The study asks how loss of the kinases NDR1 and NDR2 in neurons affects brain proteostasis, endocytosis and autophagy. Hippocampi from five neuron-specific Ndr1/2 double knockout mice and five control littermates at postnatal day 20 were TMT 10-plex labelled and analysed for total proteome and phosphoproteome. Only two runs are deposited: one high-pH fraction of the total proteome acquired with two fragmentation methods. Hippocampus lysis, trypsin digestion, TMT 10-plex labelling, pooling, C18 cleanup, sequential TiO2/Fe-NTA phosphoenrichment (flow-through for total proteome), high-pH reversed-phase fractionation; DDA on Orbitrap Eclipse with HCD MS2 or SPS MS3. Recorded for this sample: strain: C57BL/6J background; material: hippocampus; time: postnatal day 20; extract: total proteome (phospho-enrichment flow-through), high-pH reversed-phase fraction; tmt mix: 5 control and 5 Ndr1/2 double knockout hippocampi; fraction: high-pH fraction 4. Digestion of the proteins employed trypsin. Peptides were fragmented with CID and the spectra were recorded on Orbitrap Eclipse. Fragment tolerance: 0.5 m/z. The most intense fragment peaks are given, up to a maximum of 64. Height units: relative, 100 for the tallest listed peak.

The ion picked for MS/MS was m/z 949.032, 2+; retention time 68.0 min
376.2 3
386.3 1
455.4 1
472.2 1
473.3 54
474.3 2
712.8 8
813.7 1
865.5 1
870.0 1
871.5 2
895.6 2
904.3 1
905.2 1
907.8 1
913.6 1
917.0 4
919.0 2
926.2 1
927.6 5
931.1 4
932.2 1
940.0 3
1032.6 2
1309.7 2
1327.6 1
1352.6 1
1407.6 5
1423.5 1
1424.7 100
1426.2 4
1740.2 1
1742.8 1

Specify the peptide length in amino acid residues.
A total of 11 residues.

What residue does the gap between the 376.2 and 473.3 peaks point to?
Delta = 97.1; match: proline (P) (residue mass 97.1).

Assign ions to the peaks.
y1+	376.2
b1+	386.3
y2+	473.3
y2+ isotope	474.3
b9++	712.8
p-H2O++	940.0
b6+	1032.6
b8+	1309.7
b9-NH3+	1407.6
b9+	1424.7

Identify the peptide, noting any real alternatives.
(tmt)-REYLLQYNDPK(tmt)
Confidence in the match: confident

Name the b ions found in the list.
b1, b6, b8 and b9.

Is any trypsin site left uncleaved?
1 altogether: after R1.